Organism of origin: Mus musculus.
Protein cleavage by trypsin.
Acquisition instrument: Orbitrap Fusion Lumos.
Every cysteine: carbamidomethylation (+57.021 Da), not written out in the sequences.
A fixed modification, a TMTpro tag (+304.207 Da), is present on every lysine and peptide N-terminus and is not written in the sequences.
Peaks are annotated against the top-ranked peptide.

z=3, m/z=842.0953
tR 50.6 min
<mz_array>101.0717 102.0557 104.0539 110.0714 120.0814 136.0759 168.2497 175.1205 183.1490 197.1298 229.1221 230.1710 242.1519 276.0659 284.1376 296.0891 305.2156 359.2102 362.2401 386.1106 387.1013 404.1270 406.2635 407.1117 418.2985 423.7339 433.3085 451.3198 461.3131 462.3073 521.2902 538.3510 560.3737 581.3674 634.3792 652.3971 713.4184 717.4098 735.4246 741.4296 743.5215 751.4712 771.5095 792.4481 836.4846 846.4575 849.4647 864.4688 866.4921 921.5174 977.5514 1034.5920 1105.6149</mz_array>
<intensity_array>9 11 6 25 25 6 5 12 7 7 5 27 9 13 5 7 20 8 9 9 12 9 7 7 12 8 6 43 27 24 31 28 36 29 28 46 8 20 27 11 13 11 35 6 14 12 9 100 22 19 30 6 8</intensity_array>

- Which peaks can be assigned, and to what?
  451.3198: y1+, 538.3510: y2+, 652.3971: y3+, 751.4712: y4+, 866.4921: y5+, 406.2635: b1+, 521.2902: b2+, 634.3792: b3+, 735.4246: b4+, 864.4688: b5+, 977.5514: b6+, 1105.6149: b7+, 433.3085: y1-H2O+, 849.4647: y5-NH3+, 717.4098: b4-H2O+, 846.4575: b5-H2O+, 242.1519: internal-IQ, 276.0659: internal-CD, 404.1270: internal-QCD, 101.0717: immonium Q, 102.0557: immonium E, 104.0539: immonium M, 120.0814: immonium F, 305.2156: cleaved tag

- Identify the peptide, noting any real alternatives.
  1) TDLTEIQCDMFDVNSK, 99%

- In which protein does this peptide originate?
  Microtubule-actin crosslinking factor 1 (Macf1, F6Q750), residues 1474 to 1489.

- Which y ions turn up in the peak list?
  y1, y2, y3, y4 and y5.